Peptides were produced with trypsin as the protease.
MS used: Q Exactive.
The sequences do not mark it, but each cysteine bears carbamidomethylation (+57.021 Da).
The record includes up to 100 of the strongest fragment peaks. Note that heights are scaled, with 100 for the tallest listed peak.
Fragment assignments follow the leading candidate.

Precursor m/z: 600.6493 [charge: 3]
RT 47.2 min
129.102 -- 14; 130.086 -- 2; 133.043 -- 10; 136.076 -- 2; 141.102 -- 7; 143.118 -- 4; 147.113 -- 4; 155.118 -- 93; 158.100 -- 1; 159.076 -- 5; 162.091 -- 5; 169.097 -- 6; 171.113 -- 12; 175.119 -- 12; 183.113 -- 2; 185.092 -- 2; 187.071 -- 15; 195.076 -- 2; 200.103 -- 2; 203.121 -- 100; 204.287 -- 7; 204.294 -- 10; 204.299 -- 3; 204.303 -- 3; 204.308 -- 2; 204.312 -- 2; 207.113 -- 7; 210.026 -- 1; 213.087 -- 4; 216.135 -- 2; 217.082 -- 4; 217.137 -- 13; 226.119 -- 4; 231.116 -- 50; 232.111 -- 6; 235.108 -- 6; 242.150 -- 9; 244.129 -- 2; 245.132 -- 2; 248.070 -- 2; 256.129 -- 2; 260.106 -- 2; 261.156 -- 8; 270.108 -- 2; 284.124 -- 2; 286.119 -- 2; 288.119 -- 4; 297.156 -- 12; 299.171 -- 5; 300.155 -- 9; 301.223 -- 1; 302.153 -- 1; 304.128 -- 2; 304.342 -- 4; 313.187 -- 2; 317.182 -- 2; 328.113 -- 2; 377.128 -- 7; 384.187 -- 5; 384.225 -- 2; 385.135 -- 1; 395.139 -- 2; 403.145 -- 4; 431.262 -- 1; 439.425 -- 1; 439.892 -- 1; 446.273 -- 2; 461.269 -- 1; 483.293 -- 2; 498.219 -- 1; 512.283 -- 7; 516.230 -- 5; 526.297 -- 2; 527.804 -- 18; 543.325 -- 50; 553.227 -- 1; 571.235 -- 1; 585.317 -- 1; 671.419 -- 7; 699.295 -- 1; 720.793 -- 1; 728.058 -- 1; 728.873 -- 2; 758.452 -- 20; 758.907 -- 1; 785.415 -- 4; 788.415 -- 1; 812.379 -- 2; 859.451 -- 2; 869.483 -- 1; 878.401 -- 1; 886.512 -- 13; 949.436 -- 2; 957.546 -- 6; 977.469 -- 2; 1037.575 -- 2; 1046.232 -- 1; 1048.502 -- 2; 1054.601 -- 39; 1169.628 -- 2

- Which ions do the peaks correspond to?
  y1 +R (175.12), y4 +GTI (446.27), y5 +P (543.33), y6 +K (671.42), y7 +S (758.45), y8 +Q (886.51), y9 +A (957.55), y10 +P (1054.60), y10 2+ (527.80), y11 +D (1169.63), y11 2+ (585.32), y14 2+ +GET (728.87), y15 2+ +L (785.42), b2 +VM (231.12), y5-NH3 (526.30), y8-NH3 (869.48), y10-NH3 (1037.58), a2 (203.12), PA-CO internal (141.10), LG-CO internal (143.12), GT internal (159.08), PA internal (169.10), LG internal (171.11), DP-CO internal (185.09), GE internal (187.07), AQ internal (200.10), DP internal (213.09), SK internal (216.14), TD internal (217.08), ML-CO internal (217.14), ML internal (245.13), PGT internal (256.13), GET-H2O internal (270.11), DPA internal (284.12), GET internal (288.12), PAQ internal (297.16), LGE internal (300.16), MLG internal (302.15), SKP internal (313.19), PAQS internal (384.19), KPGT internal (384.23), GETD internal (403.15), PAQSK internal (512.28)

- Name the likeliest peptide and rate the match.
  VMLGETDPAQSKPGTIR
Est. probability: 99%

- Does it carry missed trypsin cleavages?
  None.

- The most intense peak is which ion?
  The peak at m/z 203.121 comes from a2, that is, the first 2 residues (VM), charge 1+, minus CO.

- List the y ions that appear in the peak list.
  y1, y4, y5, y6, y7, y8, y9, y10, y11, y14 and y15.

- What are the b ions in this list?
  b2.